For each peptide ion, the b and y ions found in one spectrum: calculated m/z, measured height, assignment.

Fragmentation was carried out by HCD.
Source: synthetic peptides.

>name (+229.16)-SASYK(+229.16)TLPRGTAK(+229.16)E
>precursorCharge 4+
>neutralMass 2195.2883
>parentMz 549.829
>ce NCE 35
peak_mz	Abund [%]	Annotation
488.298	100	b9+++
548.824	100	b6++
605.366	100	b7++
498.300	67	b5++
734.425	33	y5+
END

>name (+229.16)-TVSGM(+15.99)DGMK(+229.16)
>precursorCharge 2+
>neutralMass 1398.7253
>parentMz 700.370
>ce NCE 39
peak_mz	Abund [%]	Annotation
564.338	100	y3+
331.218	60	b1+
430.286	43	b2+
376.276	40	y1+
517.318	20	b3+
679.365	17	y4+
574.340	13	b4+
507.316	9	y2+
836.402	9	b6+
970.453	3	y7+
1024.464	3	b8+
1069.522	3	y8+
883.422	2	y6+
END

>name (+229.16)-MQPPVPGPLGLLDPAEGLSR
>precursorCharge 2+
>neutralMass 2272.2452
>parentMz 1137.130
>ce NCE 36
peak_mz	Abund [%]	Annotation
729.389	100	y7+
489.269	35	b2+
1491.817	21	y15+
782.443	16	b5+
361.211	15	b1+
892.999	11	y18++
1784.990	9	y18+
432.257	7	y4+
586.322	5	b3+
746.412	5	y15++
1544.871	4	b13+
1687.938	4	y17+
1127.605	3	y11+
175.119	2	y1+
683.375	2	b4+
844.416	2	y8+
936.517	2	b7+
957.500	2	y9+
1337.742	2	y13+
1394.764	2	y14+
669.375	1	y13++
1590.885	1	y16+
END

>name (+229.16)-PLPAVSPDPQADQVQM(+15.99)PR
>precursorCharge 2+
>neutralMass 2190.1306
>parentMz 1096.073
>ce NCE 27
peak_mz	Abund [%]	Annotation
1006.577	100	b8+
440.307	90	b2+
1185.568	60	y10+
707.465	30	b5+
774.393	30	y6+
794.497	20	b6+
608.397	10	b4+
END

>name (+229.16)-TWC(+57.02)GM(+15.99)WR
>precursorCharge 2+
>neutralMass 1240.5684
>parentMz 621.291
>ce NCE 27
peak_mz	Abund [%]	Annotation
175.119	100	y1+
331.218	61	b1+
881.385	59	b5+
911.365	30	y6+
677.328	22	b3+
1067.464	21	b6+
517.297	20	b2+
725.286	19	y5+
361.198	18	y2+
565.255	18	y4+
734.349	16	b4+
END

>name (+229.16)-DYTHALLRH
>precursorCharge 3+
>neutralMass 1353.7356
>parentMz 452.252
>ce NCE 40
peak_mz	Abund [%]	Annotation
345.197	100	b1+
508.260	81	b2+
609.308	76	b3+
156.077	68	y1+
609.383	34	y5+
373.687	33	b4++
538.346	29	y4+
305.195	18	y5++
409.206	16	b5++
425.262	15	y3+
312.178	6	y2+
465.748	3	b6++
746.442	3	y6+
817.404	2	b5+
424.248	1	y7++
600.340	1	b8++
END

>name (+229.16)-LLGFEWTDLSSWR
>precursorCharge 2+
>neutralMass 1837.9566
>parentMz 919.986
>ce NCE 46
peak_mz	Abund [%]	Annotation
343.254	100	b1+
175.119	68	y1+
648.346	47	y5+
513.360	44	b3+
789.471	39	b5+
456.338	31	b2+
660.428	28	b4+
361.198	13	y2+
448.230	13	y3+
1191.625	9	b8+
535.262	8	y4+
1050.500	6	y8+
763.373	5	y6+
975.550	4	b6+
864.421	3	y7+
END

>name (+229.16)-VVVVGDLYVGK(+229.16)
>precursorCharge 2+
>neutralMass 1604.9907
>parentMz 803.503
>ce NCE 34
peak_mz	Abund [%]	Annotation
329.239	100	b1+
428.307	94	b2+
527.375	90	b3+
433.297	76	y2+
798.492	56	b6+
626.444	51	b4+
808.513	48	y5+
980.561	46	y7+
532.366	36	y3+
1079.630	30	y8+
376.276	28	y1+
695.429	27	y4+
1277.767	23	y10+
911.576	19	b7+
1178.698	19	y9+
1074.640	15	b8+
683.465	11	b5+
1173.708	10	b9+
923.540	8	y6+
1230.729	3	b10+
END